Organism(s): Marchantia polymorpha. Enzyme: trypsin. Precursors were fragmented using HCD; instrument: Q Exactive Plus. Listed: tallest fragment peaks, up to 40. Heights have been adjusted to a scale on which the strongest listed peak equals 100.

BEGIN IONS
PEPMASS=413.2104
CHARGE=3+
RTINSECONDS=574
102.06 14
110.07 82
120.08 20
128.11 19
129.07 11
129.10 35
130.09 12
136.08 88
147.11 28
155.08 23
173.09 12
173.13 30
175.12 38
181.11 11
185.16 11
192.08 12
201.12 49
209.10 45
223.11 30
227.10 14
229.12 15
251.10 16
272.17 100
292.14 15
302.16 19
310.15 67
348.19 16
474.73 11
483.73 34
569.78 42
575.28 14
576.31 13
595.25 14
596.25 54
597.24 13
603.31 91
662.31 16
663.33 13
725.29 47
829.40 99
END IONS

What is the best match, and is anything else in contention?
{"VTAHPEPGTSGGK": "99%"}

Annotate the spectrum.
mz,ion
102.06,Imm-E
110.07,Imm-H
129.10,y1-H2O
130.09,y1-NH3
147.11,y1
173.13,a2
201.12,b2
292.14,int. TAH-H2O
302.16,y7²⁺
310.15,int. TAH
348.19,y4
474.73,y10-H2O²⁺
483.73,y10²⁺
569.78,y12²⁺
603.31,y7
829.40,y9

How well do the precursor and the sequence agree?
The expected m/z is 413.2106, making the error -0.4 ppm.

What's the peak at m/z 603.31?
Ion: y7. m/z: 603.31. Corresponds to the last 7 residues (PGTSGGK), charge 1+.

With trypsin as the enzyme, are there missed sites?
Count: 0.